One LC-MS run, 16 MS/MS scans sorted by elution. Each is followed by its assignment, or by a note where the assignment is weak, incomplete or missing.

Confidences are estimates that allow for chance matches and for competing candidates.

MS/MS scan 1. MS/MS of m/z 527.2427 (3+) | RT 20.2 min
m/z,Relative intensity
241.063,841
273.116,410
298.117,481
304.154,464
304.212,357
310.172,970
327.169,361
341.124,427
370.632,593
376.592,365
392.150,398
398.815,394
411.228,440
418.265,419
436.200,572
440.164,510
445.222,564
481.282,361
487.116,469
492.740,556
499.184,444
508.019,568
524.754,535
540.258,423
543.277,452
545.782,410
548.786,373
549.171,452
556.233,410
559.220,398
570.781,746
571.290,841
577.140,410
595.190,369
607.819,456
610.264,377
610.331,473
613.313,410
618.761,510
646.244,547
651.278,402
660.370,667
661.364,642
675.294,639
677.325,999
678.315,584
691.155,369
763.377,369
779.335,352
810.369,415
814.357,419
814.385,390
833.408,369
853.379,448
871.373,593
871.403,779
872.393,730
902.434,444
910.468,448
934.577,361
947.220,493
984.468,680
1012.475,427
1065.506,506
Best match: C(pyrocam)PGAAGVLGHHTEYK
Estimated confidence: 0.70
Precursor neutral mass: 1578.706 Da
Peak assignments:
m/z 310.172: y2+
m/z 540.258: y4+
m/z 677.325: y5+
m/z 814.385: y6+
m/z 871.403: y7+
m/z 436.200: y7++
m/z 492.740: y8++
m/z 241.063: b2+
m/z 440.164: b5+
m/z 853.379: y7-H2O+

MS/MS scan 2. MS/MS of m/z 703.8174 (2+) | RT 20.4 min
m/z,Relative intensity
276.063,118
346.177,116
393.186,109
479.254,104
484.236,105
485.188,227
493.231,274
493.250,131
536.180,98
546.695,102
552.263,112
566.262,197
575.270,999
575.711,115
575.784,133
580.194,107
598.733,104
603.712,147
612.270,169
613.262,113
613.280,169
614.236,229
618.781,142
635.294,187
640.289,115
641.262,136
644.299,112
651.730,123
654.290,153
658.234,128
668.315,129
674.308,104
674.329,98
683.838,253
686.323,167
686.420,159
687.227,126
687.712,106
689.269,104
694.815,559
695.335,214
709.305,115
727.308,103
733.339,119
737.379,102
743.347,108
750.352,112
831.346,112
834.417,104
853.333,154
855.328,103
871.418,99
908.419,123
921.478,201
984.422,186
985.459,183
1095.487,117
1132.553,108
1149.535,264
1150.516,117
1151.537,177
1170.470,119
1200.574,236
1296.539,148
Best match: QEPGSNEEIKEF
Estimated confidence: 0.80
Precursor neutral mass: 1405.620 Da
Peak assignments:
m/z 1149.535: y10+
m/z 575.270: y10++
m/z 984.422: b9+
m/z 566.262: y10-H2O++
m/z 853.333: b8-H2O+
m/z 1095.487: b10-NH3+
m/z 612.270: b11-H2O++
m/z 694.815: parent-H2O++
m/z 614.236: int(PGSNEE)

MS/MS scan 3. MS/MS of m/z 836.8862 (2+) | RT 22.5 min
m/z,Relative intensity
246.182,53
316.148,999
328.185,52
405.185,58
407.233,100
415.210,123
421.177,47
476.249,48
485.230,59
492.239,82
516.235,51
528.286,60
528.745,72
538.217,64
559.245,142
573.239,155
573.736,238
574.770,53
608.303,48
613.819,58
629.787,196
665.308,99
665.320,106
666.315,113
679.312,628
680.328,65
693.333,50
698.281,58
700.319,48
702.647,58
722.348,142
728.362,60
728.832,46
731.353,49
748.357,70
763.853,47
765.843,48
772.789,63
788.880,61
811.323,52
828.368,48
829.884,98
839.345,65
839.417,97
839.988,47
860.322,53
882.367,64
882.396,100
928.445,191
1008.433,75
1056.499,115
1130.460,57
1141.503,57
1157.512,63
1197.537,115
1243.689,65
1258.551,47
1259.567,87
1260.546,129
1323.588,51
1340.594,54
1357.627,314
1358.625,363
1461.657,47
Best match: KEAFGSTDDGHLVPAE
Estimated confidence: 0.70
Precursor neutral mass: 1671.758 Da
Peak assignments:
m/z 316.148: y3+
m/z 415.210: y4+
m/z 1197.537: y12+
m/z 476.249: b4+
m/z 1008.433: b10+
m/z 573.239: b11++
m/z 1258.551: b12+
m/z 629.787: b12++
m/z 1357.627: b13+
m/z 679.312: b13++
m/z 763.853: y15-H2O++
m/z 516.235: b5-NH3+
m/z 1340.594: b13-NH3+
m/z 828.368: parent-NH3++
m/z 1358.625: b13+ iso1

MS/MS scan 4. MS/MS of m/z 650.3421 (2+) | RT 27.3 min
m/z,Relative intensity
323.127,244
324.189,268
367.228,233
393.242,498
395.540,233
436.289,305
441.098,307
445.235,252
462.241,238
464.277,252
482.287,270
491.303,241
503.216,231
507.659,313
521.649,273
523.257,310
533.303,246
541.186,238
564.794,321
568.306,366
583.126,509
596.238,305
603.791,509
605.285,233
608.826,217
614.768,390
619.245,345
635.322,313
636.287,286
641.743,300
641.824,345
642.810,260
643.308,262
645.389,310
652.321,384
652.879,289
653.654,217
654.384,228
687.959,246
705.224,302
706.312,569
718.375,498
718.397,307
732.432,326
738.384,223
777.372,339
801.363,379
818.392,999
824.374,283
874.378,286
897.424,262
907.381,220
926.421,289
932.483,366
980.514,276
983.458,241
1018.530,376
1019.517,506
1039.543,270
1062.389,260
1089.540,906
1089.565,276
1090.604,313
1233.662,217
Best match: PLASLLNNTDNK
Estimated confidence: 0.50
Precursor neutral mass: 1298.670 Da
Peak assignments:
m/z 818.392: y7+
m/z 1018.530: y9+
m/z 1089.565: y10+
m/z 1039.543: b10+
m/z 801.363: y7-NH3+
m/z 641.824: parent-NH3++

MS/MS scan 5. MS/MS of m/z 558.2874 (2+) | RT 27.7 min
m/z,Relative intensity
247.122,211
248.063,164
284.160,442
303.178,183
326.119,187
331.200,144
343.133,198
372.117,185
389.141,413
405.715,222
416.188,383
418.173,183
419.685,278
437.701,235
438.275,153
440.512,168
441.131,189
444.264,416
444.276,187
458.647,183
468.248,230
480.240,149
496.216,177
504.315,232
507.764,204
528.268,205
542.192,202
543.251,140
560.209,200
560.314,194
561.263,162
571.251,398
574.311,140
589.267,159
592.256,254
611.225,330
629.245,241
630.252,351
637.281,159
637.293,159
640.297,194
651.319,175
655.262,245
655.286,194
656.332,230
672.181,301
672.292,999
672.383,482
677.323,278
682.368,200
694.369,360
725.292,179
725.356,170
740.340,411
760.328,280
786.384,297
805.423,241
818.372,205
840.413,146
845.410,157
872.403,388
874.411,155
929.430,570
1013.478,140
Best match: TLS(-h2o)C(cam)IDLSPK
Estimated confidence: 0.50
Other possibilities: T(-h2o)LSC(cam)IDLSPK - 0.35
Precursor neutral mass: 1114.560 Da
Peak assignments for the first candidate:
m/z 331.200: y3+
m/z 444.276: y4+
m/z 672.383: y6+
m/z 507.764: y9++
m/z 284.160: b3+
m/z 672.292: b6+
m/z 872.403: b8+

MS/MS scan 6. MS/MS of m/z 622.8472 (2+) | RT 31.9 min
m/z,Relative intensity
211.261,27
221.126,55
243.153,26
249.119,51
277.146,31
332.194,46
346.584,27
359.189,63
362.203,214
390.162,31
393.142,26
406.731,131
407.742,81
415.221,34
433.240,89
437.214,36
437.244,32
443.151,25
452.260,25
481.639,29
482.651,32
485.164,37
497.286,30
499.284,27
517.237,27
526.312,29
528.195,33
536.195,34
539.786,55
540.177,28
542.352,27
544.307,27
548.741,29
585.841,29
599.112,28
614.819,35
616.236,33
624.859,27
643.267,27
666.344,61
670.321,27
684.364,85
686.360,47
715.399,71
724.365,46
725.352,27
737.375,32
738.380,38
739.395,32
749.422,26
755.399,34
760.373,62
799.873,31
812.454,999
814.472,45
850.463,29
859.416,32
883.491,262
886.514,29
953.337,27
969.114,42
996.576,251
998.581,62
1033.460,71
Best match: TFLAPVTRPDK
Estimated confidence: 0.99
PTMs: none
Theoretical neutral mass: 1243.6925 Da
Precursor error: -10.1 ppm
Precursor neutral mass: 1243.680 Da
Termini: one end was not made by the enzyme
Peak assignments:
m/z 359.189: y3+
m/z 715.399: y6+
m/z 812.454: y7+
m/z 406.731: y7++
m/z 883.491: y8+
m/z 996.576: y9+
m/z 249.119: b2+
m/z 362.203: b3+
m/z 433.240: b4+
m/z 221.126: a2+
m/z 332.194: int(FLA)

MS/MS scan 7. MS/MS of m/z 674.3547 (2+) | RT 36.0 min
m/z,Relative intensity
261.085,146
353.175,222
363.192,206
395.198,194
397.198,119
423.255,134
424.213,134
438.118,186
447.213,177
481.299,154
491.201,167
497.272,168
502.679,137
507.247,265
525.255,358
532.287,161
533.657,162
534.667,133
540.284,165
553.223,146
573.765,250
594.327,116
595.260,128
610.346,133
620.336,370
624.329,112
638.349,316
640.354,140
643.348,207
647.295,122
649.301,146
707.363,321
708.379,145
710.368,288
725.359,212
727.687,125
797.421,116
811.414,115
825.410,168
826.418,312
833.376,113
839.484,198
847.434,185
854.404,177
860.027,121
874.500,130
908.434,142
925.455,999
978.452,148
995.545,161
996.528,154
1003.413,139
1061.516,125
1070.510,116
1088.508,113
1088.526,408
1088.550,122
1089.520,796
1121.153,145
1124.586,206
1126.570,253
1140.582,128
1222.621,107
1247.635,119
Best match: unidentified
Precursor neutral mass: 1346.695 Da

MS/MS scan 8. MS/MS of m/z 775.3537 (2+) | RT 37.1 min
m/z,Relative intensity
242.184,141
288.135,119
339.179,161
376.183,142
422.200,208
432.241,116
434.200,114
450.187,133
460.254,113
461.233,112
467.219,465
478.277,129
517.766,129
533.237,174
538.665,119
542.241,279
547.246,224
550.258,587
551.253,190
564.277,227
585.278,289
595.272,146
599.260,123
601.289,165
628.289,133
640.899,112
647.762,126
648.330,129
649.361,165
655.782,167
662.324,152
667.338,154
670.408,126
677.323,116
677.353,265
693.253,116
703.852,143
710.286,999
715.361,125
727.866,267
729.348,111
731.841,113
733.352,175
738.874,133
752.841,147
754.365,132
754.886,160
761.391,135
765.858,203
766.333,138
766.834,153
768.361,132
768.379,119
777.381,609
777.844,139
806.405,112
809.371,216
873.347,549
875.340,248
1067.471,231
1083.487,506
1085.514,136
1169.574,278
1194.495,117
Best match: N(-nh3)ALANPLYC(cam)PDYR
Estimated confidence: 0.50
Other possibilities: NALAN(-nh3)PLYC(cam)PDYR - 0.20
Precursor neutral mass: 1548.693 Da
Peak assignments for the first candidate:
m/z 550.258: y4+
m/z 710.286: y5+
m/z 873.347: y6+
m/z 1083.487: y8+
m/z 542.241: y8++
m/z 599.260: y9++
m/z 467.219: b5+
m/z 564.277: b6+
m/z 677.353: b7+
m/z 533.237: y4-NH3+
m/z 693.253: y5-NH3+
m/z 450.187: b5-NH3+
m/z 547.246: b6-NH3+
m/z 1194.495: b11-H2O+
m/z 649.361: a7+
m/z 766.333: parent-H2O++
m/z 766.834: parent-NH3++

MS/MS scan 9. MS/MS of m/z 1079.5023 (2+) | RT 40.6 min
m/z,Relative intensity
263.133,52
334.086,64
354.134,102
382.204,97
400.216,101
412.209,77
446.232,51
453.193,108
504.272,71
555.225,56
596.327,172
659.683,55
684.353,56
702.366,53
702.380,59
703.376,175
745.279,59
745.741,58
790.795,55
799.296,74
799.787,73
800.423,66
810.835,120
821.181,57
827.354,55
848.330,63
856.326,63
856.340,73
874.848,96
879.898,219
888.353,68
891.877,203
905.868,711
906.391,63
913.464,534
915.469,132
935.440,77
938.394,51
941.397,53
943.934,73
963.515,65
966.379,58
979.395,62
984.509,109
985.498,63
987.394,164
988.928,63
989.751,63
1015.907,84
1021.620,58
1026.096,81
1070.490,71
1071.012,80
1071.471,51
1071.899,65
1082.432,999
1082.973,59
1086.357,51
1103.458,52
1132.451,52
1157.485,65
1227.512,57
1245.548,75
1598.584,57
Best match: ALSQPVSC(cam)MEAAPNPTESLR
Estimated confidence: 0.85
PTMs: carbamidomethylation on C8
Theoretical neutral mass: 2157.0194 Da
Precursor error: -13.6 ppm
Precursor neutral mass: 2156.990 Da
Termini: one end was not made by the enzyme
Peak assignments:
m/z 504.272: y4+
m/z 702.380: y6+
m/z 913.464: y8+
m/z 984.509: y9+
m/z 879.898: y16++
m/z 943.934: y17++
m/z 400.216: b4+
m/z 596.327: b6+
m/z 1245.548: b12+
m/z 684.353: y6-H2O+
m/z 382.204: b4-H2O+
m/z 1157.485: b11-NH3+
m/z 1070.490: parent-H2O++

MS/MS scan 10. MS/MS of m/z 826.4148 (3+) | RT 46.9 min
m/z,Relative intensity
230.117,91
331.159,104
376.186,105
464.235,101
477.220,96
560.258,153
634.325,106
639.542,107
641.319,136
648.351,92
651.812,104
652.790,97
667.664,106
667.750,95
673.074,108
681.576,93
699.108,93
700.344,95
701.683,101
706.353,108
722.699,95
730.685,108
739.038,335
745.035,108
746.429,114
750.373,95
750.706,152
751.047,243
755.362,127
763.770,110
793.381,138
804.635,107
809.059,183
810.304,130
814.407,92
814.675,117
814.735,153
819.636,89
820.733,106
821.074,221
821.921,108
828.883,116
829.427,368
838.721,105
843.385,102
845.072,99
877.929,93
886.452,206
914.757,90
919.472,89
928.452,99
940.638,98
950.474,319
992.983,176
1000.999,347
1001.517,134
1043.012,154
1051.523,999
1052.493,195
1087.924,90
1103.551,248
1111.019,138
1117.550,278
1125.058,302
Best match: DIFTTQNELLVYNKNQHQTK(carb)
Estimated confidence: 0.25
Other possibilities: DIFTTQNELLVYNK(carb)NQHQTK - 0.10
Precursor neutral mass: 2476.223 Da
Peak assignments for the first candidate:
m/z 829.427: y13++
m/z 886.452: y14++
m/z 950.474: y15++
m/z 1000.999: y16++
m/z 1051.523: y17++
m/z 1125.058: y18++
m/z 750.373: y18+++
m/z 376.186: b3+
m/z 477.220: b4+
m/z 877.929: y14-NH3++
m/z 1043.012: y17-NH3++
m/z 560.258: b5-H2O+
m/z 820.733: parent-NH3+++
m/z 331.159: int(TTQ)
m/z 750.706: y18+++ iso1
m/z 751.047: y18+++ iso2
m/z 821.074: parent-NH3+++ iso1

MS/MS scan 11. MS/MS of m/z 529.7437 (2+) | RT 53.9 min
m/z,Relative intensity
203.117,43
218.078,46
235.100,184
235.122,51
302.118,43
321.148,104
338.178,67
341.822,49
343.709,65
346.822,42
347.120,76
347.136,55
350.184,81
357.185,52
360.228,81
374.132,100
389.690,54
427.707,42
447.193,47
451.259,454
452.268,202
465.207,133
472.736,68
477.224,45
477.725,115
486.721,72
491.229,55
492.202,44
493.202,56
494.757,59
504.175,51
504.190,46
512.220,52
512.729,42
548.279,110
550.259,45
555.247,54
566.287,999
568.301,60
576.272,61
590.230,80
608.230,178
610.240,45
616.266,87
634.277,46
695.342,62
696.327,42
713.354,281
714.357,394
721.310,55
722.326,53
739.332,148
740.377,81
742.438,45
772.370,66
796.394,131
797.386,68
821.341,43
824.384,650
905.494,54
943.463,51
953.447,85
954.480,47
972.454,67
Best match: DFT(-h2o)FDLYR
Estimated confidence: 0.85
PTMs: dehydration on T3
Theoretical neutral mass: 1057.4869 Da
Precursor error: -13.3 ppm
Precursor neutral mass: 1057.473 Da
Peak assignments:
m/z 338.178: y2+
m/z 451.259: y3+
m/z 566.287: y4+
m/z 713.354: y5+
m/z 357.185: y5++
m/z 796.394: y6+
m/z 943.463: y7+
m/z 493.202: b4+
m/z 608.230: b5+
m/z 721.310: b6+
m/z 321.148: y2-NH3+
m/z 548.279: y4-H2O+
m/z 695.342: y5-H2O+
m/z 696.327: y5-NH3+
m/z 389.690: y6-H2O++
m/z 465.207: a4+

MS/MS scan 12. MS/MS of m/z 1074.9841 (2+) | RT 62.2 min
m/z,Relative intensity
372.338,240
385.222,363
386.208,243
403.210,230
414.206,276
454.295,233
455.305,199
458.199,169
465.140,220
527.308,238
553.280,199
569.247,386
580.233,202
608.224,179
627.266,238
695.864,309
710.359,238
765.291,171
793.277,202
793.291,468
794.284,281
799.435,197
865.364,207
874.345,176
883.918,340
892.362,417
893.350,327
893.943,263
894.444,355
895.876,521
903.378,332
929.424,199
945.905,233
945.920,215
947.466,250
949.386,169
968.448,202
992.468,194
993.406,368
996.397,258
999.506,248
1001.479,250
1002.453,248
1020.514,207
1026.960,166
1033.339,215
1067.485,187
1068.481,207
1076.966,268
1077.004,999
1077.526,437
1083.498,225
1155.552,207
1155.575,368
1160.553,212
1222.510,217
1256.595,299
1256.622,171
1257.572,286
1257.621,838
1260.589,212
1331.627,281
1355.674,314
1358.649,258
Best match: SDC(cam)PFWVTPETC(cam)DVPPLK at M+1
Estimated confidence: 0.55
Precursor neutral mass: 2147.954 Da (M+1 peak)
Peak assignments:
m/z 454.295: y4+
m/z 1155.575: y10+
m/z 1256.622: y11+
m/z 1355.674: y12+
m/z 793.291: b6+
m/z 892.362: b7+
m/z 993.406: b8+
m/z 874.345: b7-H2O+
m/z 1257.621: y11+ iso1

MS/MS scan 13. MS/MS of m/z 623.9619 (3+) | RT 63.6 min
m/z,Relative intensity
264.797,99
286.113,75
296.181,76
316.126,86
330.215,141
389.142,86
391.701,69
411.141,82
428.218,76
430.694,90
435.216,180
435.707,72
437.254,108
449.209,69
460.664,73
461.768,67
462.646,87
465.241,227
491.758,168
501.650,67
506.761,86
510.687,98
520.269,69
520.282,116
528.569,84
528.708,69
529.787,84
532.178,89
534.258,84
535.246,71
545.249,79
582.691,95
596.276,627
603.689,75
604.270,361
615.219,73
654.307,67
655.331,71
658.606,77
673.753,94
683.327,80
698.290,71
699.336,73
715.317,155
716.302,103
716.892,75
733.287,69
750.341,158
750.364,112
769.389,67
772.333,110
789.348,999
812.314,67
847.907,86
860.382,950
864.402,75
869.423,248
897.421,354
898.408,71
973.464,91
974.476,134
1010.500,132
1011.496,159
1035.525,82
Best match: DVLHMPGFLAGQC(cam)DLS(-h2o)K
Estimated confidence: 0.20
Other possibilities: DVLHMPGFLAGQC(cam)D(-h2o)LSK - 0.20
Precursor neutral mass: 1868.864 Da
Peak assignments for the first candidate:
m/z 604.270: y5+
m/z 789.348: y7+
m/z 860.382: y8+
m/z 430.694: y8++
m/z 973.464: y9+
m/z 465.241: b4+
m/z 596.276: b5+
m/z 750.341: b7+
m/z 897.421: b8+
m/z 449.209: b8++
m/z 1010.500: b9+
m/z 869.423: y16-NH3++
m/z 389.142: int(C(cam)DL)
m/z 1011.496: b9+ iso1

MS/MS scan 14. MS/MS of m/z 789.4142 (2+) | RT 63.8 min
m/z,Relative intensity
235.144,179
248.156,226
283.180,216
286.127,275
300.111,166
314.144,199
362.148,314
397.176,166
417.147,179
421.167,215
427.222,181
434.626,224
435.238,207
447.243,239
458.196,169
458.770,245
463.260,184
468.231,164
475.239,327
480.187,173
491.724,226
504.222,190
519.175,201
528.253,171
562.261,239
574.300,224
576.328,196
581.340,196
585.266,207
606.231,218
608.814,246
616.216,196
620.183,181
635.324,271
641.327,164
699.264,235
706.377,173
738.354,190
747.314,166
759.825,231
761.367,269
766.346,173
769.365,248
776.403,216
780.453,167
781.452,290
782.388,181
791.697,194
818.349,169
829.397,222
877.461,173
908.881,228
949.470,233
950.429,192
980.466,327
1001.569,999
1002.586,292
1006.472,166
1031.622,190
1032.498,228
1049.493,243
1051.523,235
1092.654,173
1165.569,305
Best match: IVSINAFEDDILTK
Estimated confidence: 0.60
Precursor neutral mass: 1576.814 Da
Peak assignments:
m/z 248.156: y2+
m/z 1051.523: y9+
m/z 1165.569: y10+
m/z 581.340: b6-NH3+

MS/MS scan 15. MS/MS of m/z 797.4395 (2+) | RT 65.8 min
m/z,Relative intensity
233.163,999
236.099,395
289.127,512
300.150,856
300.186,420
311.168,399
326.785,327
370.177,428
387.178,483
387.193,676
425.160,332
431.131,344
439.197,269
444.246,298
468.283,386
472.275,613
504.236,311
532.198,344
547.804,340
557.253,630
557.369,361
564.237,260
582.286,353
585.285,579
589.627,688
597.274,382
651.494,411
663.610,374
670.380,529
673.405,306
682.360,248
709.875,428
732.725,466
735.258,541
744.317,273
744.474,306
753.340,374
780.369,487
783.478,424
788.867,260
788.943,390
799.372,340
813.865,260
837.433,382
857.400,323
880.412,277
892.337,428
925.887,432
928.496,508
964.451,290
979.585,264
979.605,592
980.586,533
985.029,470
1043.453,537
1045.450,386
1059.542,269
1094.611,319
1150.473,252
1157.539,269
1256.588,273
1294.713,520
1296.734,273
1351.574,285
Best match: IGETVDPVLDPLLGR
Estimated confidence: 0.50
Precursor neutral mass: 1592.864 Da
Peak assignments:
m/z 670.380: y6+
m/z 783.478: y7+
m/z 979.585: y9+
m/z 1094.611: y10+
m/z 547.804: y10++
m/z 1294.713: y12+
m/z 300.150: b3+
m/z 597.274: b6-H2O+
m/z 788.943: parent-NH3++

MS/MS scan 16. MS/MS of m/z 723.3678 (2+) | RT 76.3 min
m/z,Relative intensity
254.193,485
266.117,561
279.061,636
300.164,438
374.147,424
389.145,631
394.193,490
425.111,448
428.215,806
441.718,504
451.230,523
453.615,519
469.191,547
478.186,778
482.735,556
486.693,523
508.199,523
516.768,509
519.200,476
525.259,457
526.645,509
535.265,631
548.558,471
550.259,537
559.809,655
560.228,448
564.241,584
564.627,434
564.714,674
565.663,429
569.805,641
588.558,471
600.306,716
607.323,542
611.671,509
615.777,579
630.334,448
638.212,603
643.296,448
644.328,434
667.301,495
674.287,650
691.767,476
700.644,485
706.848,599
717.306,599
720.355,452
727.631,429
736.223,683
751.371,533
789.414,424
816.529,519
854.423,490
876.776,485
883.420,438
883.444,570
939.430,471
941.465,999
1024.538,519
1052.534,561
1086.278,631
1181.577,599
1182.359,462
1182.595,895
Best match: LGFGGPAGPGAGLEVF
Estimated confidence: 0.65
Precursor neutral mass: 1444.721 Da
Peak assignments:
m/z 394.193: y3+
m/z 789.414: y8+
m/z 600.306: b7+
m/z 1052.534: b13+
m/z 1181.577: b14+
m/z 300.164: b3-H2O+
m/z 1024.538: a13+

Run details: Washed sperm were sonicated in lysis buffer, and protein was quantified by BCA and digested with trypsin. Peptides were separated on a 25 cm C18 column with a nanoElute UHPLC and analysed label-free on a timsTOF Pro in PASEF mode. Sample details: organism: Macaca fascicularis; material: sperm. Cleavage enzyme: trypsin. Note that the instrument was timsTOF Pro.